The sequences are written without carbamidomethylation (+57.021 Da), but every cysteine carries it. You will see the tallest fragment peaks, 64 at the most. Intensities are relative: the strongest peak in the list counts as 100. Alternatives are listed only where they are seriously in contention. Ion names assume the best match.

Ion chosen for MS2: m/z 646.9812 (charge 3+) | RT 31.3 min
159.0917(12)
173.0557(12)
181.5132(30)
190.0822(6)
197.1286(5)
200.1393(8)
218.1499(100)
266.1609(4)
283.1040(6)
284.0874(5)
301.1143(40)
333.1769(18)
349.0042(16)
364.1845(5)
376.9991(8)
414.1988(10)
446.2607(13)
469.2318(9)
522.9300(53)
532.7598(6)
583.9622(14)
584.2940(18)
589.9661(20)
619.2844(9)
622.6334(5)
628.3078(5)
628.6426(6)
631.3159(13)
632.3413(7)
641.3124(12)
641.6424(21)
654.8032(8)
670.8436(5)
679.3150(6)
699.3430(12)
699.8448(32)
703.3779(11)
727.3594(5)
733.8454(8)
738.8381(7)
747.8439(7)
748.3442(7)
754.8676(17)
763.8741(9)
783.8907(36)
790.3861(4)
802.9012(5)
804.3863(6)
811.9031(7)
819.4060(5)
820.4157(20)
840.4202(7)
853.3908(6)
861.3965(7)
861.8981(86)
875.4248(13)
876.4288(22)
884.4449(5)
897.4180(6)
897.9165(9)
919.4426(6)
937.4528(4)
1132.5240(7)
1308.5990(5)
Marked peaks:
- y2, 218.1499
- y3, 333.1769
- y4, 446.2607
- y5, 632.3413
- y6, 703.3779
- y8, 875.4248
- y10, 1132.5240
- y12²⁺, 699.3430
- b2, 173.0557
- b3, 301.1143
- b4, 414.1988
- b6, 679.3150
- b9²⁺, 532.7598
- b15²⁺, 861.3965
- y2-H2O, 200.1393
- b3-H2O, 283.1040
- b3-NH3, 284.0874
- b7-NH3, 790.3861
- p-NH3³⁺, 641.3124
- immonium W, 159.0917
- p-NH3³⁺ iso1, 641.6424
Top hit: GDQLQHKEQGDAWLDAK (prob. 99%)
Modifications: none
Elemental formula: C83H127N25O29
Calculated mass: 1937.9232 Da
Protein match: Flagellar associated protein (CHLRE_03g145387v5, A0A2K3DV98)
Measured neutral mass: 1937.922 Da

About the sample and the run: Sample source (organism): Chlamydomonas reinhardtii. Conditions of this sample: strain: CC-4422 (dhc1b-3, mt+); genotype: dhc1b-3 temperature-sensitive dynein-2 heavy chain mutant; material: cilia; treatment: 34 °C for 10 hours, in situ DSSO cross-linking; medium: Tris-acetate-phosphate (TAP); extract: DSSO cross-linked peptides, size exclusion chromatography fraction; fraction: SEC B12. The protease used was trypsin. MS used: Orbitrap Eclipse.